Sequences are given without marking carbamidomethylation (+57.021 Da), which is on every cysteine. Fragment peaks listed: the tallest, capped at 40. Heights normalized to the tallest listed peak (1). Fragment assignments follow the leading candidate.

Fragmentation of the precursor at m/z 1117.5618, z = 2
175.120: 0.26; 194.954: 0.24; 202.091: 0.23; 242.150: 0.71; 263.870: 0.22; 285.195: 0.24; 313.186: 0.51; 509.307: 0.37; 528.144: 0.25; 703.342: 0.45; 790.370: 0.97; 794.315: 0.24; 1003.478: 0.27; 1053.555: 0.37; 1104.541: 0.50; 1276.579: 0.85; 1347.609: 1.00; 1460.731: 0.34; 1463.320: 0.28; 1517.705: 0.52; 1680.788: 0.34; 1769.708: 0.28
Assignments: 242.150 (b3), 285.195 (a4), 313.186 (b4), 703.342 (y6), 790.370 (y7), 1003.478 (y9), 1104.541 (y10), 1276.579 (y12), 1347.609 (y13), 1517.705 (y15), 1680.788 (y16)
Suggested sequence: AGLAQLYGIAGDTNVSGDQQQK, probability 0.90
Modifications: none
Calculated monoisotopic mass: 2233.0975 Da
Precursor mass error: +5.2 ppm
Intensity explained: 67%
Residues the ladder does not order: A1-L3, Q5-L6, G8-I9, G11-D12, N14-V15, G17-K22

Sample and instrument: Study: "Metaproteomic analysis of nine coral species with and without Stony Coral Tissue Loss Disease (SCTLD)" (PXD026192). Experimental condition: organism: Pseudodiploria clivosa; material: coral nubbin (tissue with skeleton). Digestion of the proteins employed trypsin. Spectrometer: Orbitrap Fusion Lumos.